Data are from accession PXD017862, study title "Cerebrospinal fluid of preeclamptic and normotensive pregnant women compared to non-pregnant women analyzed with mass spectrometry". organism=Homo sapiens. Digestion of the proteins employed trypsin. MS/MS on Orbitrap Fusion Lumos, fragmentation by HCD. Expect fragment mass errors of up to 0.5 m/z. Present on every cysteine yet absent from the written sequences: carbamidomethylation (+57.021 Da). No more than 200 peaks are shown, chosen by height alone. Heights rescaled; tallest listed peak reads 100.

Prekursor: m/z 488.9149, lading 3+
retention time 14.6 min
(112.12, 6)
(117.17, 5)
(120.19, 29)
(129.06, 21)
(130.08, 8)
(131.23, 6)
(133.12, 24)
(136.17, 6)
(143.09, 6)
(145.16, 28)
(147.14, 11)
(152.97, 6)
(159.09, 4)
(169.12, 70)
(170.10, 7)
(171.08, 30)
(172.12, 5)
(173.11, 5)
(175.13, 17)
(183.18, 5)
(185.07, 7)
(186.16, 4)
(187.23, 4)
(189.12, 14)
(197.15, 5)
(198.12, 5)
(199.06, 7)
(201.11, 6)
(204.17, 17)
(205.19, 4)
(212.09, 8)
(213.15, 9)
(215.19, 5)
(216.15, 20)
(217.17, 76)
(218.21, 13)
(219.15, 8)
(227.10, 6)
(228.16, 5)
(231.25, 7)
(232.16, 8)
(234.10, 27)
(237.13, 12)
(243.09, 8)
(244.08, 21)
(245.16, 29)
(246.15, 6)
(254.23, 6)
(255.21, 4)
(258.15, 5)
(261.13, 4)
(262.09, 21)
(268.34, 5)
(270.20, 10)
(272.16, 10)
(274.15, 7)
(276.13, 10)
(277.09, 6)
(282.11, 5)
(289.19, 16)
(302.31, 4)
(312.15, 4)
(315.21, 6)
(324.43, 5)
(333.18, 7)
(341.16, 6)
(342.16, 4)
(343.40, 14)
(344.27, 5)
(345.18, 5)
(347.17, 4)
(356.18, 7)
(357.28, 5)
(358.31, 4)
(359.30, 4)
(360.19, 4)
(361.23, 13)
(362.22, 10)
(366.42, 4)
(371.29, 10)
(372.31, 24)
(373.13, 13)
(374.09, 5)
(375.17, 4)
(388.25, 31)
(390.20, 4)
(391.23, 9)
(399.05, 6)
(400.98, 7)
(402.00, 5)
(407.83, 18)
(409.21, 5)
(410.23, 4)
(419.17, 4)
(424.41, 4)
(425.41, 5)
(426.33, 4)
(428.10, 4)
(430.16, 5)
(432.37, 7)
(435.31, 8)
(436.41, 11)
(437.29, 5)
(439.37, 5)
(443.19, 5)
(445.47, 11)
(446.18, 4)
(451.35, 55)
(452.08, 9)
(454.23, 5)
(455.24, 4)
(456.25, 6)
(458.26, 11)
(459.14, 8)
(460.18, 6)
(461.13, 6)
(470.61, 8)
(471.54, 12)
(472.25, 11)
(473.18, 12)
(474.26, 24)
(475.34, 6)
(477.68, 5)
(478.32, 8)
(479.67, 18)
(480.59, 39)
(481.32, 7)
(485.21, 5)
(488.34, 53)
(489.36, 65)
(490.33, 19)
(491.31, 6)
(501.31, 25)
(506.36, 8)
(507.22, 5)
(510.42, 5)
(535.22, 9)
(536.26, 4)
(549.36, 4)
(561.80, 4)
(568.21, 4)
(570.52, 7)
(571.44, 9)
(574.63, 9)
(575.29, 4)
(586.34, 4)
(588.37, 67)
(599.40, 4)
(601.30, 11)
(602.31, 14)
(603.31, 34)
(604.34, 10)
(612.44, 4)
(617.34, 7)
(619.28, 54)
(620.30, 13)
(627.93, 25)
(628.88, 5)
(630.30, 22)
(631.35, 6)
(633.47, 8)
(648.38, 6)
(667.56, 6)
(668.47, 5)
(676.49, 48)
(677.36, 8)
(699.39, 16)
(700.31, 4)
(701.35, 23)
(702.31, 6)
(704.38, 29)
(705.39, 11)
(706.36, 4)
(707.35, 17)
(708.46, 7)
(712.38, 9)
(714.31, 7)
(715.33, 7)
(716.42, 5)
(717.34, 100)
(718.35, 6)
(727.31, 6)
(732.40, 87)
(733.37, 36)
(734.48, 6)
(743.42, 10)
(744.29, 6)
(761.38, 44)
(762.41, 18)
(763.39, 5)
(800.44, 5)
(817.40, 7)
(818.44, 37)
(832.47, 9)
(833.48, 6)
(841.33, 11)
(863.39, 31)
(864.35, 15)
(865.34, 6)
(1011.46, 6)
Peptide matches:
  IPNEGHISHFQ[+0.9840]GK	near certain, 98%
Monoisotopic mass: 1463.7157 Da; Error: +4.9 ppm; Share of listed intensity explained: 13%; Bonds covered: 9 of 12; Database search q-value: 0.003; Species: Homo sapiens; Neutral mass: 1463.723 Da; Order not shown by the fragments: N3-E4, G5-H6, H9-F10
Ion assignments: 451.35: y12+++, 676.49: y12++, 761.38: b7, 704.38: y6, 120.19: immonium F, 627.93: y11++, 762.41: b7 13C, 204.17: y2, 705.39: y6 13C, 147.14: y1, 506.36: y9++, 617.34: y5, 817.40: y7, 333.18: y3, 1011.46: y9, 648.38: b6, 454.23: b4